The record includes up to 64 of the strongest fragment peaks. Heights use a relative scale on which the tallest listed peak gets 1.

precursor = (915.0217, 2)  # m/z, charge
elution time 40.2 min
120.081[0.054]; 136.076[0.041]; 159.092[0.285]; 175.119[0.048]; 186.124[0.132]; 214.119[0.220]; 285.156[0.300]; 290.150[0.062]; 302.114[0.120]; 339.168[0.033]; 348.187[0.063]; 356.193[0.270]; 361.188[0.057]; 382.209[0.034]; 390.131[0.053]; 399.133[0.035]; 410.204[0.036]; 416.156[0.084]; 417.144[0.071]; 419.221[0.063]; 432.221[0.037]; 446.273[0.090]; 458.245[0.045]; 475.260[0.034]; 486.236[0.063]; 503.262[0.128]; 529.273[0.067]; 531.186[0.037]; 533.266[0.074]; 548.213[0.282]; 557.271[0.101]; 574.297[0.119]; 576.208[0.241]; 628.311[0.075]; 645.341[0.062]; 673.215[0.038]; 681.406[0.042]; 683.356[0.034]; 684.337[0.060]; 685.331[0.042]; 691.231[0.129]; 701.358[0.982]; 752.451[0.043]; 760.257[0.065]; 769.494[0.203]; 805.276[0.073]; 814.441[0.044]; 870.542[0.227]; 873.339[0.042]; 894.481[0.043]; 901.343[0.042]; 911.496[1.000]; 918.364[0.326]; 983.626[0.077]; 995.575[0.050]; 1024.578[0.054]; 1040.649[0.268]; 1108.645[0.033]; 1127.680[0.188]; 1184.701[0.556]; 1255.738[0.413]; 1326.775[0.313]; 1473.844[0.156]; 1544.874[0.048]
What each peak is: 120.081 imm F, 175.119 y1, 186.124 a2, 214.119 b2, 285.156 b3, 290.150 internal AAF, 339.168 b4-NH3, 356.193 b4, 361.188 internal AAFA, 446.273 y4, 486.236 b5-NH3, 503.262 b5, 557.271 b6-NH3, 574.297 b6, 628.311 b7-NH3, 645.341 b7, 685.331 b8-NH3, 769.494 y7, 870.542 y8, 983.626 y9, 1040.649 y10, 1127.680 y11, 1184.701 y12, 1255.738 y13, 1326.775 y14, 1473.844 y15, 1544.874 y16
Peptide matches: {"NVAAFAAGSGITPIISIAR": "almost certain, 99%"}
Modifications: none
Elemental formula: C82H137N23O24
Monoisotopic mass: 1828.0207 Da
Precursor error: +4.5 ppm
Bond coverage: 13 of 18
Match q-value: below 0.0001
From protein: Nitric oxide dioxygenase (Celly_1376, F0RHT9)
Species: Cellulophaga lytica
Neutral mass: 1828.029 Da
Order taken from the database: N1-V2, P13-I15, S16-A18

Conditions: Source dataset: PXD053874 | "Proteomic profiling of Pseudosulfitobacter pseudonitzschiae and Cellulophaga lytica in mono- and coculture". Organisms in this study: Cellulophaga lytica and Pseudosulfitobacter pseudonitzschiae. Experimental condition: material: cells from agar colonies; medium: RMAR agar (1.2% agar). The peptides come from proteins digested with trypsin. Acquisition details: instrument Orbitrap Exploris 480, fragmentation HCD.